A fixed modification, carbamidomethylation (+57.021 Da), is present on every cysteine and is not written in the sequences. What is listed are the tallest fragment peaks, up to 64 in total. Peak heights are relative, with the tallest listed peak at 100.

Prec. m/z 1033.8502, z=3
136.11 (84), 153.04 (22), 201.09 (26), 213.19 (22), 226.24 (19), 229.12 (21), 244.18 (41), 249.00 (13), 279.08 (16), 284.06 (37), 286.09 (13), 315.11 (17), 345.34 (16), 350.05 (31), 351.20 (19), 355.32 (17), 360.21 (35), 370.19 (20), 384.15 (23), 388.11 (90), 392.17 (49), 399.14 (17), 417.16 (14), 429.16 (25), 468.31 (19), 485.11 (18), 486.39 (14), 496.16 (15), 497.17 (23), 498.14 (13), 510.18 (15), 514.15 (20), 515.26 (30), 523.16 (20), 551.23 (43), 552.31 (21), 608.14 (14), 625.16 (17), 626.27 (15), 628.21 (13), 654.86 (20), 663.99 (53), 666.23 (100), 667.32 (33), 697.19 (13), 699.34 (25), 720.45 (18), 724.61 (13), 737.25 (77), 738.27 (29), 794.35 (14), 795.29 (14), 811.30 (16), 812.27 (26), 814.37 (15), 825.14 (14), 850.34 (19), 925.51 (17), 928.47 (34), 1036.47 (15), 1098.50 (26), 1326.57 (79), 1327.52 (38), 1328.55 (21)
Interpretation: [-17.0265]-QYLYDAINAENPDAVLPMGLDNAIIGTPK
P(correct): 99%
Calculated monoisotopic mass: 3098.5271 Da
Error: +0.6 ppm
Backbone bonds with an ion: 13 of 28
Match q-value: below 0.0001
Protein match: Virion structural protein (SPN3US_0142, G5DEN5)
Location: 10-38
Observed mass: 3098.529 Da
Order not fixed by the main ion series: Q1-L3, N8-V15, P17-M18, G19-L20, D21-N22, I25-T27, P28-K29
Marked peaks: 666.23: b5; 388.11: b3; 136.11: Y immonium; 1326.57: y13; 737.25: b6; 663.99: y13^2; 551.23: b4; 244.18: y2; 1327.52: y13 isotope; 360.21: a3; 928.47: y9; 667.32: b5 isotope; 515.26: y5; 738.27: b6 isotope; 1098.50: y11; 699.34: y7; 384.15: y4-18; 552.31: b4 isotope; 370.19: b3-18; 523.16: a4; 850.34: b7; 720.45: y14^2; 628.21: y6

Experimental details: The sample was obtained from Salmonella phage SPN3US. Conditions of this sample: material: cells; medium: M9CA medium with glucose. The protein sample was treated with trypsin for digestion. Run on Orbitrap Fusion Lumos. Fragment m/z values are accurate only to about 0.5.